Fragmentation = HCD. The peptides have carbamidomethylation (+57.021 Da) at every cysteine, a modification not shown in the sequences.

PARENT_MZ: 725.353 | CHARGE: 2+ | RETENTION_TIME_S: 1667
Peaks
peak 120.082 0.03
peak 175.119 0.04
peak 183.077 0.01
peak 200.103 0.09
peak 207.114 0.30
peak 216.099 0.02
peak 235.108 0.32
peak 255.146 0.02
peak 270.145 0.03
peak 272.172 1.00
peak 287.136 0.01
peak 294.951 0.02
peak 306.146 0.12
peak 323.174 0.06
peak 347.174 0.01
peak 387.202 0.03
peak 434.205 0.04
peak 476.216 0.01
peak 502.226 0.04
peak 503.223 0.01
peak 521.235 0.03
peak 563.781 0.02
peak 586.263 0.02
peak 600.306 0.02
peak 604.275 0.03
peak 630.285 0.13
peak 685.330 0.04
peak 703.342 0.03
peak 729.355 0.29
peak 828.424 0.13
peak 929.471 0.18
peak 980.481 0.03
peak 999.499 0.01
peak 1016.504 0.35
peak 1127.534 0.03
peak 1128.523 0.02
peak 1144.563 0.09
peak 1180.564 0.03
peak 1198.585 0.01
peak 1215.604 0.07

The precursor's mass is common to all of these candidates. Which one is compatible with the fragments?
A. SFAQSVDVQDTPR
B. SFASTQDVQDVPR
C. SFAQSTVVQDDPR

Answer: C
b and y ion matches: 10 for A, 7 for B and 15 for C.

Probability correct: 0.99
Marked peaks: 120.08 is F immonium | 175.12 is y1+ | 200.10 is int. AQ | 207.11 is a2+ | 216.10 is int. QS | 235.11 is b2+ | 255.15 is y2-NH3+ | 272.17 is y2+ | 287.14 is int. AQS | 306.15 is b3+ | 347.17 is int. FAQ | 387.20 is y3+ | 434.21 is b4+ | 502.23 is y4+ | 503.22 is b5-H2O+ | 521.24 is b5+ | 563.78 is y10-H2O++ | 604.28 is b6-H2O+ | 630.29 is y5+ | 703.34 is b7-H2O+ | 729.36 is y6+ | 828.42 is y7+ | 929.47 is y8+ | 1016.50 is y9+ | 1127.53 is y10-NH3+ | 1144.56 is y10+ | 1215.60 is y11+